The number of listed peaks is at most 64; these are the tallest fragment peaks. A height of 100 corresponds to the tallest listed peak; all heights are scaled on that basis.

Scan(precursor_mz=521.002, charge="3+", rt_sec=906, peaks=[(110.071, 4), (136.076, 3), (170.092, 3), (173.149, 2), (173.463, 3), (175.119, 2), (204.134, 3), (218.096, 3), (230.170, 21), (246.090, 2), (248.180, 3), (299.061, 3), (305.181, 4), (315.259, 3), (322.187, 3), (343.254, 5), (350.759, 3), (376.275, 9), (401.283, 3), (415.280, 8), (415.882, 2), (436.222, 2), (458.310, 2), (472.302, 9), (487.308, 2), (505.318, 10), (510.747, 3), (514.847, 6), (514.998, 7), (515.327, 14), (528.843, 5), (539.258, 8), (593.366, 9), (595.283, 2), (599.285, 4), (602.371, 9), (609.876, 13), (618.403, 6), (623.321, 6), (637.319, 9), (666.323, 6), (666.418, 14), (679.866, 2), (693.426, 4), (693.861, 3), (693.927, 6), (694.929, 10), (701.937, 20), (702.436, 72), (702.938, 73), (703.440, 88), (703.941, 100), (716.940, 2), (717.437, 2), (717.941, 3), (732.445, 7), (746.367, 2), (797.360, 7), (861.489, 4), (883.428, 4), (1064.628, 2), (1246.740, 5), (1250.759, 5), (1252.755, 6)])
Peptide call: [TMT6plex]-IK[TMT6plex]ENLEK[TMT6plex]
How sure: 0.50
Close rivals: [TMT6plex]-LK[TMT6plex]ENLEK[TMT6plex] (confidence 0.50)
These differ only by I and L, which have the same mass.
Neutral mass: 1559.984 Da
Peak identities under the best match: {"230.170": "cleaved tag", "315.259": "a1", "343.254": "b1", "350.759": "b2²⁺", "376.275": "y1", "415.280": "b3²⁺", "472.302": "b4²⁺", "487.308": "y2-H2O", "505.318": "y2", "514.998": "precursor-H2O³⁺", "515.327": "precursor-NH3³⁺", "528.843": "b5²⁺", "593.366": "b6²⁺", "609.876": "y6²⁺", "618.403": "y3", "732.445": "y4", "861.489": "y5"}

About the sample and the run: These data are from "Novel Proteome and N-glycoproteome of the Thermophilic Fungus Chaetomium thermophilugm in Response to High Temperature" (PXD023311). Source organism: Thermochaetoides thermophila. Recorded for this sample: strain: CGMCC 3.17990; material: mycelium; medium: CCM medium; time: 3 days growth; temperature: 30, 50 and 55 °C mixed in one TMT set; fraction: 6. Protease for the digest: trypsin. Measured on Q Exactive Plus (HCD).